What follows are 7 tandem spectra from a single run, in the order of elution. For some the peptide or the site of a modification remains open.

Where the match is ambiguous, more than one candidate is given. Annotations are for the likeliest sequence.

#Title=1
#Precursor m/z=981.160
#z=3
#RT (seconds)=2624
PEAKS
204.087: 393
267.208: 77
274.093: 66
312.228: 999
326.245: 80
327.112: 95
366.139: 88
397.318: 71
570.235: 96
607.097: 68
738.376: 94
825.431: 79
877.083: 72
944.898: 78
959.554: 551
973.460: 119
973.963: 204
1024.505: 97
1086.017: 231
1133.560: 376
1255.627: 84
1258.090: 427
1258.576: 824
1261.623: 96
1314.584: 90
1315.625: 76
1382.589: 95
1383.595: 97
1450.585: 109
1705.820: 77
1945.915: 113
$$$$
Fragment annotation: no assignments
Best match: no peptide assigned

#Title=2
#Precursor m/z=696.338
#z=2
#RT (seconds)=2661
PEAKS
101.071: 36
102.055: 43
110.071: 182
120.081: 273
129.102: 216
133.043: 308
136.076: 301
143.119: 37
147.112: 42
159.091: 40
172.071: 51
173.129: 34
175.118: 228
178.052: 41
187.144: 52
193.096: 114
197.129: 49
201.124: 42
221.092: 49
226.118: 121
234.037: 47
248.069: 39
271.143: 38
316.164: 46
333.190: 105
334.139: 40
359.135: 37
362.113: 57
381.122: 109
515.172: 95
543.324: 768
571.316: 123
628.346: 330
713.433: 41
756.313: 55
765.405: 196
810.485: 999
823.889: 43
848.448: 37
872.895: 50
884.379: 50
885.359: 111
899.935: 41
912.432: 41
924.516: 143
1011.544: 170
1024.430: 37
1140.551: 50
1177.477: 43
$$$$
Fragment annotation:
175.118 → y1 +R
333.190 → y3 +GT
543.324 → y5 +PI
713.433 → y7 +GI
810.485 → y8 +P
924.516 → y9 +N
1011.544 → y10 +S
221.092 → b2 +GY
381.122 → b3 +C[+57.0215]
316.164 → y3-NH3
193.096 → a2
248.069 → C[+57.0215]S internal
362.113 → C[+57.0215]SN internal
133.043 → imm(C(cam))
136.076 → imm(Y)
Best match: GYC[+57.0215]SNPGIPIGTR - high
Share of listed intensity explained: 56%; Cleavage: one end was not made by the enzyme

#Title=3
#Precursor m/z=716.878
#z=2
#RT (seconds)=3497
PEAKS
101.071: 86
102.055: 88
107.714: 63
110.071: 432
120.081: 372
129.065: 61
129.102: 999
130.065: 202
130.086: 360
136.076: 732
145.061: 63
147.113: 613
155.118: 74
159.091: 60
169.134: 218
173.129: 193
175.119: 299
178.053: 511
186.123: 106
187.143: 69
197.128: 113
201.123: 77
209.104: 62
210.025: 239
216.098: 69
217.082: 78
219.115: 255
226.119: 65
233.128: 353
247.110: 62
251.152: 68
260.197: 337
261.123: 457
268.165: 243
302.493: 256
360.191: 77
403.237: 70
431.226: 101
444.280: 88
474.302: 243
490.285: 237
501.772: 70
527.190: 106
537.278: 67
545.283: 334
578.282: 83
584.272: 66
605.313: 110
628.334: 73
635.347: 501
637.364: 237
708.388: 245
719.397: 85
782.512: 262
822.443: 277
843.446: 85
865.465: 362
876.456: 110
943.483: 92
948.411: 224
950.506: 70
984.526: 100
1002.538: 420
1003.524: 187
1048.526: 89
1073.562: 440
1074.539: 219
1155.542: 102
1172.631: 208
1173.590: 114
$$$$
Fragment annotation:
147.113 → y1 +K
260.197 → y2 +L
490.285 → y4 +Q[+0.9840]T
605.313 → y5 +D
865.465 → y7 +FI
1073.562 → y9 +AH
537.278 → y9 2+
1172.631 → y10 +V
635.347 → y11 2+ +P
261.123 → b2 +YP
360.191 → b3 +V
431.226 → b4 +A
129.102 → y1-H2O
130.086 → y1-NH3
1155.542 → b10-H2O
578.282 → b10-H2O 2+
233.128 → a2
403.237 → a4
169.134 → PV-CO internal
197.128 → PV internal
209.104 → AH internal
268.165 → PVA internal
110.071 → imm(H)
120.081 → imm(F)
136.076 → imm(Y)
Best match: YPVAHFIDQ[+0.9840]TLK - high
Share of listed intensity explained: 53%

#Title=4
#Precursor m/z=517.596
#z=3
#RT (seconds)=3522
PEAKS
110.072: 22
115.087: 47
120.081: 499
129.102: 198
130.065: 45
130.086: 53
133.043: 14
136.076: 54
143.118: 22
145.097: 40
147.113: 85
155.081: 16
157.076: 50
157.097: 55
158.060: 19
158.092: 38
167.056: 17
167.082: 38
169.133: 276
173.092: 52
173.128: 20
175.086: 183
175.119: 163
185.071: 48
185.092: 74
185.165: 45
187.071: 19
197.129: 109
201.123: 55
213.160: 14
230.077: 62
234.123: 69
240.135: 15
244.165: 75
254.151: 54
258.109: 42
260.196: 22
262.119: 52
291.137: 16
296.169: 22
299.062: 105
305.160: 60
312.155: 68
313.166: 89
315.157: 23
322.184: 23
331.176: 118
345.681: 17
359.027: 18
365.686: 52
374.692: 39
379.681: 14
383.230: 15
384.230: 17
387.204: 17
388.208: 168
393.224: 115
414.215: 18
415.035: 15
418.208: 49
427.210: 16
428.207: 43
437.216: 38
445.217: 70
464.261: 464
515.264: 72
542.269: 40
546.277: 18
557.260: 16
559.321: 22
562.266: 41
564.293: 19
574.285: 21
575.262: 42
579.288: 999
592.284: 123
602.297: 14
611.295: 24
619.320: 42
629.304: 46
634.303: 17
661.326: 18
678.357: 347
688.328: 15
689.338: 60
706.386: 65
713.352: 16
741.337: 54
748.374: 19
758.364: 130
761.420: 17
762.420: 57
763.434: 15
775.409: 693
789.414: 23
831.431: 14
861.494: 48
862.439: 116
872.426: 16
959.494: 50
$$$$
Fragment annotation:
175.119 → y1 +R
322.184 → y2 +F
393.224 → y3 +A
464.261 → y4 +A
579.288 → y5 +D
678.357 → y6 +V
775.409 → y7 +P
388.208 → y7 2+
862.439 → y8 +S
959.494 → y9 +P
331.176 → b2 +W[+15.9949]K
445.217 → b3 +N
592.284 → b4 +F
689.338 → b5 +P
437.216 → b7 2+ +SP
158.092 → y1-NH3
305.160 → y2-NH3
562.266 → y5-NH3
661.326 → y6-NH3
602.297 → y11-NH3 2+
313.166 → b2-H2O
427.210 → b3-H2O
575.262 → b4-NH3
758.364 → b6-H2O
379.681 → b6-H2O 2+
428.207 → b7-H2O 2+
175.086 → a1
564.293 → a4
157.097 → PS-CO internal
167.082 → PS-H2O internal
169.133 → PV-CO internal
185.092 → PS internal
187.071 → DA internal
197.129 → PV internal
234.123 → NF-CO internal
258.109 → DAA internal
262.119 → NF internal
312.155 → PVD internal
120.081 → imm(F)
Best match: W[+15.9949]KNFPSPVDAAFR - medium

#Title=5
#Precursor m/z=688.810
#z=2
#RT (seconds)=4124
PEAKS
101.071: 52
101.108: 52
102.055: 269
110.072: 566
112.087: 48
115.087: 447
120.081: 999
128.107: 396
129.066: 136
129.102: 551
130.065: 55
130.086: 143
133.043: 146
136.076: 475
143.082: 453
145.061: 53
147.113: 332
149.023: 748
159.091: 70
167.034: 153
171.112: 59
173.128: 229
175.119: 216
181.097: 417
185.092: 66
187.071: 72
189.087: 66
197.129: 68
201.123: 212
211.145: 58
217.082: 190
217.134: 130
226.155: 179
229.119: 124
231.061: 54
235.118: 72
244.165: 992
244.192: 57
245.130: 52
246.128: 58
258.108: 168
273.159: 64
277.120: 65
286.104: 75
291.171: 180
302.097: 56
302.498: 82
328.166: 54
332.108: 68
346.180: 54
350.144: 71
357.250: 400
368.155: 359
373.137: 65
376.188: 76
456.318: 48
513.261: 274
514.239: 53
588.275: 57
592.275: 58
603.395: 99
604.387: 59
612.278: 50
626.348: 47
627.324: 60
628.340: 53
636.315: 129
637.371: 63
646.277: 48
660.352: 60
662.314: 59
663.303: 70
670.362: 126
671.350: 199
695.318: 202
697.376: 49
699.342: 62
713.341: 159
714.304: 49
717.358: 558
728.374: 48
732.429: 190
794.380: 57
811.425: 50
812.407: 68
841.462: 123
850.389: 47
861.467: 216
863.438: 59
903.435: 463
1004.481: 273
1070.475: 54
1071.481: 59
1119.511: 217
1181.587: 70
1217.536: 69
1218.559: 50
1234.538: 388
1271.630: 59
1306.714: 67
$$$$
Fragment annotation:
147.113 → y1 +K
717.358 → y7
903.435 → y8 +W
1004.481 → y9 +T
1119.511 → y10 +D
1234.538 → y11 +D
143.082 → b2 +AA
258.108 → b3 +D
373.137 → b4 +D
129.102 → y1-H2O
130.086 → y1-NH3
273.159 → y3-H2O
699.342 → y7-H2O
115.087 → a2
302.097 → ADD internal
332.108 → DDT internal
101.108 → imm(K)
120.081 → imm(F)
159.091 → imm(W)
Best match: AADDTWE[-18.0106]PFASGK - medium / AADDTWEPFAS[-18.0106]GK - very low
Too few site-determining ions to place the modification firmly.

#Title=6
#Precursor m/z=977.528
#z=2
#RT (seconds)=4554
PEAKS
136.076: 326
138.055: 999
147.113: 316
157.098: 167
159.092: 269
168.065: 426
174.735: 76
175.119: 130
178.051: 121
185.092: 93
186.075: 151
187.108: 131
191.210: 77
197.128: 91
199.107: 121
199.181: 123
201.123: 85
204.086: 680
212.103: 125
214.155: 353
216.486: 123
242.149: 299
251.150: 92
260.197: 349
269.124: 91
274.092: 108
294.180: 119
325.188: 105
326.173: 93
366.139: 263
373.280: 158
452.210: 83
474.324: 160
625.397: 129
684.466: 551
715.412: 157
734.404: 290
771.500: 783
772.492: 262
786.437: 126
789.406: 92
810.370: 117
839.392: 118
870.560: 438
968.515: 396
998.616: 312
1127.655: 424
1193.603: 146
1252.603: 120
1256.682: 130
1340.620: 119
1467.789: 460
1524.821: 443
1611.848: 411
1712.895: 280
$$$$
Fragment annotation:
147.113 → y1 +K
260.197 → y2 +L
373.280 → y3 +L
474.324 → y4 +T
684.466 → y6 +PL
771.500 → y7 +S
870.560 → y8 +V
998.616 → y9 +Q
1127.655 → y10 +E
1467.789 → y13 +PNQ[+0.9840]
734.404 → y13 2+
1524.821 → y14 +G
1611.848 → y15 +S
1712.895 → y16 +T
242.149 → b2 +QL
325.188 → b3-H2O
326.173 → b3-NH3
810.370 → b8-NH3
214.155 → a2
968.515 → precursor-H2O 2+
157.098 → SP-CO internal
185.092 → SP internal
187.108 → VS internal
212.103 → PN internal
269.124 → GPN internal
Best match: QLTSGPNQ[+0.9840]EQVSPLTLLK - low / QLTSGPN[+0.9840]QEQVSPLTLLK - low
Too few site-determining ions to place the modification firmly.

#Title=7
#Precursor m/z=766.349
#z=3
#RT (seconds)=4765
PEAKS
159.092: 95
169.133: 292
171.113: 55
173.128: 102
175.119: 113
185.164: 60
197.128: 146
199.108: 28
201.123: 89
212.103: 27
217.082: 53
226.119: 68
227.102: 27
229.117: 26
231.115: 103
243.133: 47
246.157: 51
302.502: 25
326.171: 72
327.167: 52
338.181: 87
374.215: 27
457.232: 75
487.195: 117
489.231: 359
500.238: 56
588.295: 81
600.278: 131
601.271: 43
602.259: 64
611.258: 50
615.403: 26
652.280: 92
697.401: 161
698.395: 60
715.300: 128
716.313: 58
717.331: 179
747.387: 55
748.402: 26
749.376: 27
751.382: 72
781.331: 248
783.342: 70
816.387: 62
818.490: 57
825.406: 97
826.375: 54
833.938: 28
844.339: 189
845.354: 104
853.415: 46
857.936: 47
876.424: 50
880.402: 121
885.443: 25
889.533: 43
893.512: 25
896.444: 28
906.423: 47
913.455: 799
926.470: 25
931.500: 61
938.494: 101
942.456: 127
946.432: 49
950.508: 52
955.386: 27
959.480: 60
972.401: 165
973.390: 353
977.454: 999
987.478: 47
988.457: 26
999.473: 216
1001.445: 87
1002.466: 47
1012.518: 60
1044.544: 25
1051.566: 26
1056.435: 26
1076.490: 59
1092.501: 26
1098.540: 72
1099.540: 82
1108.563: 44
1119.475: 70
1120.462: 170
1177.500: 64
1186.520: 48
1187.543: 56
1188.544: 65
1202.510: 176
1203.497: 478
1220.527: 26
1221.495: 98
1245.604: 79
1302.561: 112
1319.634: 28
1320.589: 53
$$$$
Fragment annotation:
175.119 → y1 +R
246.157 → y2 +A
374.215 → y3 +Q
781.331 → y6 +EMM[+15.9949]
880.402 → y7 +V
977.454 → y8 +P
489.231 → y8 2+
487.195 → b4
600.278 → b5 +L
715.300 → b6 +D
844.339 → b7 +E
973.390 → b8 +Q[+0.9840]
1120.462 → b9 +F
1221.495 → b10 +T
611.258 → b10 2+
1320.589 → b11 +V
588.295 → y5-CH4SO
717.331 → y6-CH4SO
913.455 → y8-CH4SO
457.232 → y8-CH4SO 2+
955.386 → b8-H2O
1203.497 → b10-H2O
602.259 → b10-H2O 2+
1302.561 → b11-H2O
169.133 → VP-CO internal
173.128 → TV-CO internal
197.128 → VP internal
201.123 → TV internal
229.117 → LD internal
326.171 → PVE internal
Best match: DSFHLDEQ[+0.9840]FTVPVEMM[+15.9949]QAR - low / DSFHLDEQ[+0.9840]FTVPVEM[+15.9949]MQAR - low
Too few site-determining ions to place the modification firmly.

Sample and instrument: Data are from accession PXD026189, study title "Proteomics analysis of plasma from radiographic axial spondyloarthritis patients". Sample from Homo sapiens. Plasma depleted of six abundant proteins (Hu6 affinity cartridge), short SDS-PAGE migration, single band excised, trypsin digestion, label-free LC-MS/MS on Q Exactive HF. Experimental condition: material: depleted plasma; treatment: adalimumab; clinical group: axial spondyloarthritis, responder. Cleaved with trypsin. Instrument of acquisition: Q Exactive HF.